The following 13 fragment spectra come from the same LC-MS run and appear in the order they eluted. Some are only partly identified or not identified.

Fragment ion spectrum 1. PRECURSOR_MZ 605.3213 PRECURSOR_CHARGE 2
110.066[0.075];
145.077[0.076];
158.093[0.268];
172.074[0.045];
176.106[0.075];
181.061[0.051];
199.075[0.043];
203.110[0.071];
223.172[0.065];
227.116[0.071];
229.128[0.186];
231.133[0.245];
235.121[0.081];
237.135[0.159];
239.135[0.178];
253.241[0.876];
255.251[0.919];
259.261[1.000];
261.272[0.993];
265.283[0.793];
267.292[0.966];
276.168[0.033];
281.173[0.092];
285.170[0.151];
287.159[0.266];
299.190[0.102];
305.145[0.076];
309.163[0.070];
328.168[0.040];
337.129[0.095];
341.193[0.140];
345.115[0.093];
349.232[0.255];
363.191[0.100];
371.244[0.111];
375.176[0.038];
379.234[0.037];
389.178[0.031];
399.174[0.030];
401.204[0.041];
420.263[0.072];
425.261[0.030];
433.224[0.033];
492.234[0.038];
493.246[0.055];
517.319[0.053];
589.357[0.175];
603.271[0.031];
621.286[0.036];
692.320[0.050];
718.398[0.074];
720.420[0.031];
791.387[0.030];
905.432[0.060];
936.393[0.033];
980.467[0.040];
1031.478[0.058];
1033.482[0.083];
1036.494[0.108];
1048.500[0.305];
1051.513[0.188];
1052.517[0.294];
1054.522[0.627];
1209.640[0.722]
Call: (+304.21)-NVAEESTR
How sure: probable, 90%
Not ruled out: none found
Fragment annotation:
110.066[0.075] ?;
145.077[0.076] ?;
158.093[0.268] y1-NH3;
172.074[0.045] ?;
176.106[0.075] ?;
181.061[0.051] ?;
199.075[0.043] ?;
203.110[0.071] ?;
223.172[0.065] ?;
227.116[0.071] ?;
229.128[0.186] ?;
231.133[0.245] ?;
235.121[0.081] ?;
237.135[0.159] ?;
239.135[0.178] ?;
253.241[0.876] ?;
255.251[0.919] ?;
259.261[1.000] ?;
261.272[0.993] ?;
265.283[0.793] ?;
267.292[0.966] ?;
276.168[0.033] y2;
281.173[0.092] ?;
285.170[0.151] ?;
287.159[0.266] ?;
299.190[0.102] ?;
305.145[0.076] ?;
309.163[0.070] ?;
328.168[0.040] ?;
337.129[0.095] ?;
341.193[0.140] ?;
345.115[0.093] ?;
349.232[0.255] ?;
363.191[0.100] ?;
371.244[0.111] ?;
375.176[0.038] ?;
379.234[0.037] ?;
389.178[0.031] ?;
399.174[0.030] ?;
401.204[0.041] ?;
420.263[0.072] ?;
425.261[0.030] ?;
433.224[0.033] ?;
492.234[0.038] y4;
493.246[0.055] ?;
517.319[0.053] ?;
589.357[0.175] b3;
603.271[0.031] y5-H2O;
621.286[0.036] y5;
692.320[0.050] y6;
718.398[0.074] b4;
720.420[0.031] ?;
791.387[0.030] y7;
905.432[0.060] ?;
936.393[0.033] ?;
980.467[0.040] ?;
1031.478[0.058] ?;
1033.482[0.083] ?;
1036.494[0.108] ?;
1048.500[0.305] ?;
1051.513[0.188] ?;
1052.517[0.294] ?;
1054.522[0.627] ?;
1209.640[0.722] parent

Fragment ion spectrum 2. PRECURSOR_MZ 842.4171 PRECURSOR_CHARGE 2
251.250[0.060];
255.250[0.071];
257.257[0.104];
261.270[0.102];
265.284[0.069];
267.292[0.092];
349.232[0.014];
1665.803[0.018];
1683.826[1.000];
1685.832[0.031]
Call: (+304.21)-GAQTQTQEEMTR
How sure: possible, 60%
Not ruled out: something unlisted (possible, 40%)
Fragment annotation:
251.250[0.060] ?;
255.250[0.071] ?;
257.257[0.104] ?;
261.270[0.102] ?;
265.284[0.069] ?;
267.292[0.092] ?;
349.232[0.014] ?;
1665.803[0.018] ?;
1683.826[1.000] parent;
1685.832[0.031] ?

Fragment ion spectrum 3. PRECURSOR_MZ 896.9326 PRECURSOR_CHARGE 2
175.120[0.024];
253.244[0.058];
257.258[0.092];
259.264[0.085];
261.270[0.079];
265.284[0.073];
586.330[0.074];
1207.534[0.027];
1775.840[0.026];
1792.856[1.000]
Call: (+304.21)-GAC(+57.02)GQGQEDPNSLR
How sure: possible, 60%
Not ruled out: something unlisted (possible, 40%)
Fragment annotation:
175.120[0.024] y1;
253.244[0.058] ?;
257.258[0.092] ?;
259.264[0.085] ?;
261.270[0.079] ?;
265.284[0.073] ?;
586.330[0.074] y5;
1207.534[0.027] b9;
1775.840[0.026] ?;
1792.856[1.000] parent

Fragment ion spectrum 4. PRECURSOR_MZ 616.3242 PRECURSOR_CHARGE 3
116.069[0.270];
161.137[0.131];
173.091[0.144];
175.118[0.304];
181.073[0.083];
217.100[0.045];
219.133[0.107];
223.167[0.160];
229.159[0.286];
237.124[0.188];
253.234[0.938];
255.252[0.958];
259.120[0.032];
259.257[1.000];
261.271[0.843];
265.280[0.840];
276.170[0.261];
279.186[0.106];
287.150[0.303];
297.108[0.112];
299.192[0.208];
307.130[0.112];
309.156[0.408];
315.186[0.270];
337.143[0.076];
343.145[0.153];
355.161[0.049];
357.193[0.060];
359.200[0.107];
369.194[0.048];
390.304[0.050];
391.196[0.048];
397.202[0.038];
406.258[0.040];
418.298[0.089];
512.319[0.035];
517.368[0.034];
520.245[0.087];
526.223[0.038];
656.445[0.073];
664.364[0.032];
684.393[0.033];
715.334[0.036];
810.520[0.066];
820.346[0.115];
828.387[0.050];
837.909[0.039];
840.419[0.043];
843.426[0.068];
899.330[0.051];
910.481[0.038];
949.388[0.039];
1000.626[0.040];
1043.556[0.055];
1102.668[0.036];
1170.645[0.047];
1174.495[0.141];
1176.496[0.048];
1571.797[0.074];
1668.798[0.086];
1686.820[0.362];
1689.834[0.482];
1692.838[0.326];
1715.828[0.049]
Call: (+304.21)-IVRPGAEGNEEDTR
How sure: probable, 90%
Not ruled out: none found
Fragment annotation:
116.069[0.270] ?;
161.137[0.131] ?;
173.091[0.144] ?;
175.118[0.304] y1;
181.073[0.083] ?;
217.100[0.045] ?;
219.133[0.107] ?;
223.167[0.160] ?;
229.159[0.286] ?;
237.124[0.188] ?;
253.234[0.938] ?;
255.252[0.958] ?;
259.120[0.032] ?;
259.257[1.000] ?;
261.271[0.843] ?;
265.280[0.840] ?;
276.170[0.261] y2;
279.186[0.106] ?;
287.150[0.303] ?;
297.108[0.112] ?;
299.192[0.208] ?;
307.130[0.112] ?;
309.156[0.408] ?;
315.186[0.270] ?;
337.143[0.076] ?;
343.145[0.153] ?;
355.161[0.049] ?;
357.193[0.060] ?;
359.200[0.107] ?;
369.194[0.048] ?;
390.304[0.050] a1;
391.196[0.048] y3;
397.202[0.038] ?;
406.258[0.040] ?;
418.298[0.089] b1;
512.319[0.035] ?;
517.368[0.034] b2;
520.245[0.087] y4;
526.223[0.038] ?;
656.445[0.073] b3-NH3;
664.364[0.032] b10^2+;
684.393[0.033] ?;
715.334[0.036] y13^2+;
810.520[0.066] b5-NH3;
820.346[0.115] y7;
828.387[0.050] ?;
837.909[0.039] ?;
840.419[0.043] ?;
843.426[0.068] ?;
899.330[0.051] ?;
910.481[0.038] ?;
949.388[0.039] y8;
1000.626[0.040] ?;
1043.556[0.055] ?;
1102.668[0.036] ?;
1170.645[0.047] ?;
1174.495[0.141] y11;
1176.496[0.048] ?;
1571.797[0.074] b12;
1668.798[0.086] ?;
1686.820[0.362] ?;
1689.834[0.482] ?;
1692.838[0.326] ?;
1715.828[0.049] ?

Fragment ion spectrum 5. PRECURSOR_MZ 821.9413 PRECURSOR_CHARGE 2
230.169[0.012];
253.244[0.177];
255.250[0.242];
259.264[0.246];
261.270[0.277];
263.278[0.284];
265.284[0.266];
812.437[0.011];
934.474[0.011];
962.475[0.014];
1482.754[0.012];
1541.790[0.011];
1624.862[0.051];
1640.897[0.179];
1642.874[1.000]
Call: (+304.21)-DQEEGVTEK(+304.21)
How sure: possible, 60%
Not ruled out: something unlisted (possible, 40%)
Fragment annotation:
230.169[0.012] ?;
253.244[0.177] ?;
255.250[0.242] ?;
259.264[0.246] ?;
261.270[0.277] ?;
263.278[0.284] ?;
265.284[0.266] ?;
812.437[0.011] ?;
934.474[0.011] a6;
962.475[0.014] b6;
1482.754[0.012] ?;
1541.790[0.011] ?;
1624.862[0.051] ?;
1640.897[0.179] ?;
1642.874[1.000] parent

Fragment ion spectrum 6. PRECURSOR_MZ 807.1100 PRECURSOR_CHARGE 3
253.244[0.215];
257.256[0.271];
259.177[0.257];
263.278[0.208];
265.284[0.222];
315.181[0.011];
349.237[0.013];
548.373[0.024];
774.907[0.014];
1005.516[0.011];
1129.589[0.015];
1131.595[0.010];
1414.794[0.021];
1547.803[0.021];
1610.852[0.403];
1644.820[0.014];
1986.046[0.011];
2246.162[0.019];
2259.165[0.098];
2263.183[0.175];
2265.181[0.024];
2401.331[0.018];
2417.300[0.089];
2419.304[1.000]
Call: (+304.21)-ESVQQEPEREQVQPK(+304.21)
How sure: probable, 90%
Not ruled out: none found
Fragment annotation:
253.244[0.215] ?;
257.256[0.271] ?;
259.177[0.257] ?;
263.278[0.208] ?;
265.284[0.222] ?;
315.181[0.011] ?;
349.237[0.013] ?;
548.373[0.024] y2;
774.907[0.014] ?;
1005.516[0.011] b6;
1129.589[0.015] ?;
1131.595[0.010] ?;
1414.794[0.021] y9;
1547.803[0.021] ?;
1610.852[0.403] ?;
1644.820[0.014] b11;
1986.046[0.011] y14;
2246.162[0.019] ?;
2259.165[0.098] ?;
2263.183[0.175] ?;
2265.181[0.024] ?;
2401.331[0.018] ?;
2417.300[0.089] ?;
2419.304[1.000] parent

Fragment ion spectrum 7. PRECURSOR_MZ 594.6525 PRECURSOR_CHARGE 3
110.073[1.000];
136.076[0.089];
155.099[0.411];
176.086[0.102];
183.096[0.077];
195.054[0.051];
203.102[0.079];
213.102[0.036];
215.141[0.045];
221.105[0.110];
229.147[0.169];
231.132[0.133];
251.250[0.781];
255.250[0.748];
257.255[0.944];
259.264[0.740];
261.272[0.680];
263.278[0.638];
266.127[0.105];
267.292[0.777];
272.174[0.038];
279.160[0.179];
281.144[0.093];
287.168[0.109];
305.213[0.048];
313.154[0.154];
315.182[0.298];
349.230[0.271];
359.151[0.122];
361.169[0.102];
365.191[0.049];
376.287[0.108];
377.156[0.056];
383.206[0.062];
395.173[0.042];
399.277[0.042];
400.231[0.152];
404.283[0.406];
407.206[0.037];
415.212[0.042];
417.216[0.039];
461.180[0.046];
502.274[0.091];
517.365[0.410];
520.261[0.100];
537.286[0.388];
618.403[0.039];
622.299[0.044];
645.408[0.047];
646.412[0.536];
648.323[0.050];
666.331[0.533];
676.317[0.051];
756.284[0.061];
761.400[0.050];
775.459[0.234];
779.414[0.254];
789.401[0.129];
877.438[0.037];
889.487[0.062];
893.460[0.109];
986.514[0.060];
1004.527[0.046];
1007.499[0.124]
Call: (+304.21)-VLEENNLEHQPR
How sure: confident, 99%
Not ruled out: none found
Fragment annotation:
110.073[1.000] immonium H;
136.076[0.089] ?;
155.099[0.411] ?;
176.086[0.102] ?;
183.096[0.077] ?;
195.054[0.051] ?;
203.102[0.079] ?;
213.102[0.036] ?;
215.141[0.045] ?;
221.105[0.110] ?;
229.147[0.169] ?;
231.132[0.133] ?;
251.250[0.781] ?;
255.250[0.748] ?;
257.255[0.944] ?;
259.264[0.740] ?;
261.272[0.680] ?;
263.278[0.638] ?;
266.127[0.105] ?;
267.292[0.777] ?;
272.174[0.038] y2;
279.160[0.179] ?;
281.144[0.093] ?;
287.168[0.109] ?;
305.213[0.048] intact tag;
313.154[0.154] ?;
315.182[0.298] ?;
349.230[0.271] ?;
359.151[0.122] ?;
361.169[0.102] ?;
365.191[0.049] ?;
376.287[0.108] a1;
377.156[0.056] ?;
383.206[0.062] y3-NH3;
395.173[0.042] ?;
399.277[0.042] ?;
400.231[0.152] y3;
404.283[0.406] b1;
407.206[0.037] ?;
415.212[0.042] ?;
417.216[0.039] ?;
461.180[0.046] ?;
502.274[0.091] ?;
517.365[0.410] b2;
520.261[0.100] y4-NH3;
537.286[0.388] y4;
618.403[0.039] a3;
622.299[0.044] ?;
645.408[0.047] ?;
646.412[0.536] b3;
648.323[0.050] y5-H2O;
666.331[0.533] y5;
676.317[0.051] ?;
756.284[0.061] ?;
761.400[0.050] y6-H2O;
775.459[0.234] b4;
779.414[0.254] y6;
789.401[0.129] ?;
877.438[0.037] ?;
889.487[0.062] b5;
893.460[0.109] y7;
986.514[0.060] b6-NH3;
1004.527[0.046] ?;
1007.499[0.124] y8

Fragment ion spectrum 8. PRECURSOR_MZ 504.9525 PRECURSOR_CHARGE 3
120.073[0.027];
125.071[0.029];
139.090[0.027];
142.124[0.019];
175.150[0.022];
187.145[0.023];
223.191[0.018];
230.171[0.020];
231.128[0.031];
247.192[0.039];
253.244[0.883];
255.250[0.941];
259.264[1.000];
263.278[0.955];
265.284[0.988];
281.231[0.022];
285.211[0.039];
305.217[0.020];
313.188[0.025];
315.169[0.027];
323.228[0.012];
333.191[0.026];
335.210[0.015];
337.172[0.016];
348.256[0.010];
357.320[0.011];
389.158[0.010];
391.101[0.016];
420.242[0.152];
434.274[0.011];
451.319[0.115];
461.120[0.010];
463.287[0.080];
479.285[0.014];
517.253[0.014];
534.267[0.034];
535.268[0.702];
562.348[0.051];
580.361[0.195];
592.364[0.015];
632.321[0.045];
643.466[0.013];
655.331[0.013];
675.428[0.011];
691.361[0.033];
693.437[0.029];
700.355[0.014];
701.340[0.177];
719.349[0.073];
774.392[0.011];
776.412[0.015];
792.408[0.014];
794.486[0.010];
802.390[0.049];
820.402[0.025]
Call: (+304.21)-DDPSTIEK(+304.21)
How sure: confident, 99%
Not ruled out: none found
Fragment annotation:
120.073[0.027] ?;
125.071[0.029] ?;
139.090[0.027] ?;
142.124[0.019] ?;
175.150[0.022] ?;
187.145[0.023] ?;
223.191[0.018] ?;
230.171[0.020] ?;
231.128[0.031] ?;
247.192[0.039] ?;
253.244[0.883] ?;
255.250[0.941] ?;
259.264[1.000] ?;
263.278[0.955] ?;
265.284[0.988] ?;
281.231[0.022] ?;
285.211[0.039] ?;
305.217[0.020] ?;
313.188[0.025] ?;
315.169[0.027] ?;
323.228[0.012] ?;
333.191[0.026] ?;
335.210[0.015] ?;
337.172[0.016] ?;
348.256[0.010] ?;
357.320[0.011] ?;
389.158[0.010] ?;
391.101[0.016] ?;
420.242[0.152] b1;
434.274[0.011] ?;
451.319[0.115] y1;
461.120[0.010] ?;
463.287[0.080] ?;
479.285[0.014] ?;
517.253[0.014] b2-H2O;
534.267[0.034] ?;
535.268[0.702] b2;
562.348[0.051] y2-H2O;
580.361[0.195] y2;
592.364[0.015] ?;
632.321[0.045] b3;
643.466[0.013] ?;
655.331[0.013] ?;
675.428[0.011] y3-H2O;
691.361[0.033] a4;
693.437[0.029] y3;
700.355[0.014] ?;
701.340[0.177] b4-H2O;
719.349[0.073] b4;
774.392[0.011] ?;
776.412[0.015] ?;
792.408[0.014] a5;
794.486[0.010] y4;
802.390[0.049] b5-H2O;
820.402[0.025] b5

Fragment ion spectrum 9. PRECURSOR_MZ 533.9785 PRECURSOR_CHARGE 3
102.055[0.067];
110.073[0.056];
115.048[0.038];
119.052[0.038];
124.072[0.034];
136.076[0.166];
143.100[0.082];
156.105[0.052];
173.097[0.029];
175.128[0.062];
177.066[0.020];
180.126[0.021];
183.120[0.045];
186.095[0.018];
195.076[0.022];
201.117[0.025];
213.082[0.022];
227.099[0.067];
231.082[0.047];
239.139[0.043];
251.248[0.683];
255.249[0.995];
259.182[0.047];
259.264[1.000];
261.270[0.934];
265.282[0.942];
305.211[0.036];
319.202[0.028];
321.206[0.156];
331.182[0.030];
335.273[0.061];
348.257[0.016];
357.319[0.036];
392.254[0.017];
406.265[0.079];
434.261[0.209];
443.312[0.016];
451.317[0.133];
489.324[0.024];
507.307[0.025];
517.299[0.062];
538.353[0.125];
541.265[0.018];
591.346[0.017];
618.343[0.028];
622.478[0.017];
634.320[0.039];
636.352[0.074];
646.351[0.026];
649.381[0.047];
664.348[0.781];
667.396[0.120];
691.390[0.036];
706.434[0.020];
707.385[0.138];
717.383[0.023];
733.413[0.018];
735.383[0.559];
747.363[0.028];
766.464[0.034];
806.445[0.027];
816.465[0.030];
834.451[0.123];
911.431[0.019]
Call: (+304.21)-ETEAVVESK(+304.21)
How sure: probable, 90%
Not ruled out: none found
Fragment annotation:
102.055[0.067] immonium E;
110.073[0.056] ?;
115.048[0.038] ?;
119.052[0.038] ?;
124.072[0.034] ?;
136.076[0.166] ?;
143.100[0.082] ?;
156.105[0.052] ?;
173.097[0.029] ?;
175.128[0.062] ?;
177.066[0.020] ?;
180.126[0.021] ?;
183.120[0.045] ?;
186.095[0.018] ?;
195.076[0.022] ?;
201.117[0.025] ?;
213.082[0.022] ?;
227.099[0.067] ?;
231.082[0.047] ?;
239.139[0.043] ?;
251.248[0.683] ?;
255.249[0.995] ?;
259.182[0.047] ?;
259.264[1.000] ?;
261.270[0.934] ?;
265.282[0.942] ?;
305.211[0.036] ?;
319.202[0.028] ?;
321.206[0.156] ?;
331.182[0.030] ?;
335.273[0.061] ?;
348.257[0.016] ?;
357.319[0.036] ?;
392.254[0.017] ?;
406.265[0.079] a1;
434.261[0.209] b1;
443.312[0.016] ?;
451.317[0.133] y1;
489.324[0.024] ?;
507.307[0.025] a2;
517.299[0.062] b2-H2O;
538.353[0.125] y2;
541.265[0.018] ?;
591.346[0.017] ?;
618.343[0.028] ?;
622.478[0.017] ?;
634.320[0.039] ?;
636.352[0.074] a3;
646.351[0.026] ?;
649.381[0.047] y3-H2O;
664.348[0.781] b3;
667.396[0.120] y3;
691.390[0.036] ?;
706.434[0.020] ?;
707.385[0.138] ?;
717.383[0.023] b4-H2O;
733.413[0.018] ?;
735.383[0.559] b4;
747.363[0.028] ?;
766.464[0.034] y4;
806.445[0.027] ?;
816.465[0.030] ?;
834.451[0.123] b5;
911.431[0.019] ?

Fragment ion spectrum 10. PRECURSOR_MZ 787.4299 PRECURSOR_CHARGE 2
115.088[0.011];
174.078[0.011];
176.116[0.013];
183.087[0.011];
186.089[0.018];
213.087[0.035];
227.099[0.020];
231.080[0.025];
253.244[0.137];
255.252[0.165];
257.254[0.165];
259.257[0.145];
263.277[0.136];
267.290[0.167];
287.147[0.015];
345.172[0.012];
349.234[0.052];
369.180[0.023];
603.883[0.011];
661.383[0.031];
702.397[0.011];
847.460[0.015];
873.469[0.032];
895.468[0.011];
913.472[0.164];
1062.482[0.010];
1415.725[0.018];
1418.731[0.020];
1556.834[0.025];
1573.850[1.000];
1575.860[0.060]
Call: (+304.21)-QLDPDVVEAQR
How sure: possible, 60%
Not ruled out: something unlisted (possible, 40%)
Fragment annotation:
115.088[0.011] ?;
174.078[0.011] ?;
176.116[0.013] ?;
183.087[0.011] ?;
186.089[0.018] ?;
213.087[0.035] ?;
227.099[0.020] ?;
231.080[0.025] ?;
253.244[0.137] ?;
255.252[0.165] ?;
257.254[0.165] ?;
259.257[0.145] ?;
263.277[0.136] ?;
267.290[0.167] ?;
287.147[0.015] ?;
345.172[0.012] ?;
349.234[0.052] ?;
369.180[0.023] ?;
603.883[0.011] ?;
661.383[0.031] b3;
702.397[0.011] ?;
847.460[0.015] ?;
873.469[0.032] b5;
895.468[0.011] y8-H2O;
913.472[0.164] y8;
1062.482[0.010] ?;
1415.725[0.018] ?;
1418.731[0.020] ?;
1556.834[0.025] ?;
1573.850[1.000] parent;
1575.860[0.060] ?

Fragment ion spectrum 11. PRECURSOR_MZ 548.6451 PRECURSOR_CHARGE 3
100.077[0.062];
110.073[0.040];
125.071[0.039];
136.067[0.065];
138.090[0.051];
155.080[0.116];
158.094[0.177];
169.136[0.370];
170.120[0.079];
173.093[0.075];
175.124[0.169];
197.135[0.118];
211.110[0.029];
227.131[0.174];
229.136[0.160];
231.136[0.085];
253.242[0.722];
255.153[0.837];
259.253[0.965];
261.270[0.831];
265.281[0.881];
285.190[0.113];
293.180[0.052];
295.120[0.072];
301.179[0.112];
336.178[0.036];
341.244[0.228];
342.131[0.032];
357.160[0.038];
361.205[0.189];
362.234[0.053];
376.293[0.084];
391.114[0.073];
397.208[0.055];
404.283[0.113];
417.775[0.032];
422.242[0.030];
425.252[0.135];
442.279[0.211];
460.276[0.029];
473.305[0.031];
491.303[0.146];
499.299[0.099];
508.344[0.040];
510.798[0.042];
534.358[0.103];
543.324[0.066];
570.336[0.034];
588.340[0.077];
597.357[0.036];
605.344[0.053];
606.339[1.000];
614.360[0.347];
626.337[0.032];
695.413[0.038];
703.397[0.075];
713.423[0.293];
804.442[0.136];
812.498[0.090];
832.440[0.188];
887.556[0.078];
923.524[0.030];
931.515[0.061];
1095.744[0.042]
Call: (+304.21)-VSDPEVVATPVAR
How sure: confident, 99%
Not ruled out: none found
Fragment annotation:
100.077[0.062] ?;
110.073[0.040] ?;
125.071[0.039] ?;
136.067[0.065] ?;
138.090[0.051] ?;
155.080[0.116] ?;
158.094[0.177] y1-NH3;
169.136[0.370] ?;
170.120[0.079] ?;
173.093[0.075] ?;
175.124[0.169] ?;
197.135[0.118] ?;
211.110[0.029] ?;
227.131[0.174] ?;
229.136[0.160] ?;
231.136[0.085] ?;
253.242[0.722] ?;
255.153[0.837] ?;
259.253[0.965] ?;
261.270[0.831] ?;
265.281[0.881] ?;
285.190[0.113] ?;
293.180[0.052] ?;
295.120[0.072] ?;
301.179[0.112] ?;
336.178[0.036] ?;
341.244[0.228] ?;
342.131[0.032] int DPE;
357.160[0.038] ?;
361.205[0.189] ?;
362.234[0.053] ?;
376.293[0.084] a1;
391.114[0.073] ?;
397.208[0.055] ?;
404.283[0.113] b1;
417.775[0.032] ?;
422.242[0.030] ?;
425.252[0.135] y4-NH3;
442.279[0.211] y4;
460.276[0.029] ?;
473.305[0.031] b2-H2O;
491.303[0.146] ?;
499.299[0.099] ?;
508.344[0.040] ?;
510.798[0.042] y10-H2O^2+;
534.358[0.103] ?;
543.324[0.066] y5;
570.336[0.034] ?;
588.340[0.077] b3-H2O;
597.357[0.036] ?;
605.344[0.053] ?;
606.339[1.000] b3;
614.360[0.347] y6;
626.337[0.032] ?;
695.413[0.038] y7-H2O;
703.397[0.075] b4;
713.423[0.293] y7;
804.442[0.136] a5;
812.498[0.090] y8;
832.440[0.188] b5;
887.556[0.078] ?;
923.524[0.030] y9-H2O;
931.515[0.061] b6;
1095.744[0.042] ?

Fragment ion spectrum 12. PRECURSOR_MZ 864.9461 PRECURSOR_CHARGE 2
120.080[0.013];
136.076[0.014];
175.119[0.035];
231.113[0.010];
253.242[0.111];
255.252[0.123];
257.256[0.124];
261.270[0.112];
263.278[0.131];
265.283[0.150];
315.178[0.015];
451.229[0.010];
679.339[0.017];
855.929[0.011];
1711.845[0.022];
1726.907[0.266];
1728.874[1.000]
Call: (+304.21)-SGNTSALDVEFER
How sure: probable, 90%
Not ruled out: none found
Fragment annotation:
120.080[0.013] immonium F;
136.076[0.014] ?;
175.119[0.035] y1;
231.113[0.010] ?;
253.242[0.111] ?;
255.252[0.123] ?;
257.256[0.124] ?;
261.270[0.112] ?;
263.278[0.131] ?;
265.283[0.150] ?;
315.178[0.015] ?;
451.229[0.010] y3;
679.339[0.017] y5;
855.929[0.011] parent-H2O^2+;
1711.845[0.022] ?;
1726.907[0.266] ?;
1728.874[1.000] parent

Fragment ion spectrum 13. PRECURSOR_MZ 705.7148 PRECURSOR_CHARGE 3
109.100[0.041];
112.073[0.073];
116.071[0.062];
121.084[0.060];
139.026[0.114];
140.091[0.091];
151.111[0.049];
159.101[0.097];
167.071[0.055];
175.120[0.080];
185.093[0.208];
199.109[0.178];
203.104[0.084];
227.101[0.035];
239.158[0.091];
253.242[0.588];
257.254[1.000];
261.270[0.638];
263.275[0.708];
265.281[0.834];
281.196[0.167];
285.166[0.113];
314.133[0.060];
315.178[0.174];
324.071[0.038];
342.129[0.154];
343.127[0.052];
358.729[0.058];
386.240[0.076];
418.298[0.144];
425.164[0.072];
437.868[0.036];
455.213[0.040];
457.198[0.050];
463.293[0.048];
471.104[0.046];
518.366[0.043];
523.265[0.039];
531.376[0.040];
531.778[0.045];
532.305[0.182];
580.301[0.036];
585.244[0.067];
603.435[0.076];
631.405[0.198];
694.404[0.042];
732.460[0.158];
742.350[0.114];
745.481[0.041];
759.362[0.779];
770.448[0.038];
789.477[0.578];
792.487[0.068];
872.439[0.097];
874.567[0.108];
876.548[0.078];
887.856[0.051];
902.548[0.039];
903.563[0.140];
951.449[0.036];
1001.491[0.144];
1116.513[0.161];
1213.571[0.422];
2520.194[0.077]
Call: (+304.21)-INVTGIPDELPEEQTR
How sure: confident, 99%
Not ruled out: none found
Fragment annotation:
109.100[0.041] ?;
112.073[0.073] ?;
116.071[0.062] ?;
121.084[0.060] ?;
139.026[0.114] ?;
140.091[0.091] ?;
151.111[0.049] ?;
159.101[0.097] ?;
167.071[0.055] ?;
175.120[0.080] y1;
185.093[0.208] ?;
199.109[0.178] ?;
203.104[0.084] ?;
227.101[0.035] ?;
239.158[0.091] ?;
253.242[0.588] ?;
257.254[1.000] ?;
261.270[0.638] ?;
263.275[0.708] ?;
265.281[0.834] ?;
281.196[0.167] ?;
285.166[0.113] ?;
314.133[0.060] ?;
315.178[0.174] ?;
324.071[0.038] ?;
342.129[0.154] int PDE;
343.127[0.052] ?;
358.729[0.058] ?;
386.240[0.076] ?;
418.298[0.144] b1;
425.164[0.072] ?;
437.868[0.036] ?;
455.213[0.040] int IPDE;
457.198[0.050] ?;
463.293[0.048] ?;
471.104[0.046] ?;
518.366[0.043] ?;
523.265[0.039] ?;
531.376[0.040] ?;
531.778[0.045] ?;
532.305[0.182] ?;
580.301[0.036] ?;
585.244[0.067] ?;
603.435[0.076] ?;
631.405[0.198] b3;
694.404[0.042] ?;
732.460[0.158] b4;
742.350[0.114] ?;
745.481[0.041] ?;
759.362[0.779] y6;
770.448[0.038] ?;
789.477[0.578] b5;
792.487[0.068] ?;
872.439[0.097] y7;
874.567[0.108] a6;
876.548[0.078] ?;
887.856[0.051] ?;
902.548[0.039] b6;
903.563[0.140] ?;
951.449[0.036] ?;
1001.491[0.144] y8;
1116.513[0.161] y9;
1213.571[0.422] y10;
2520.194[0.077] ?

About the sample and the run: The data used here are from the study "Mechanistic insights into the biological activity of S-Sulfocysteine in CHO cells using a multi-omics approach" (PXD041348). Sample from Cricetulus griseus. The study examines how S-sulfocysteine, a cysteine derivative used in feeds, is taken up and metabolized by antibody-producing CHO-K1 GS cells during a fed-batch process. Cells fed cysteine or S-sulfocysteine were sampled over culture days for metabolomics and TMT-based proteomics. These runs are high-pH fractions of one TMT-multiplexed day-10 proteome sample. Experimental condition: run type: fraction series; strain: CHO-K1 GS; material: cells; extract: tryptic peptides, high pH reversed-phase fraction; fraction: fraction 1. Digestion was done with trypsin. Data were collected on timsTOF Pro.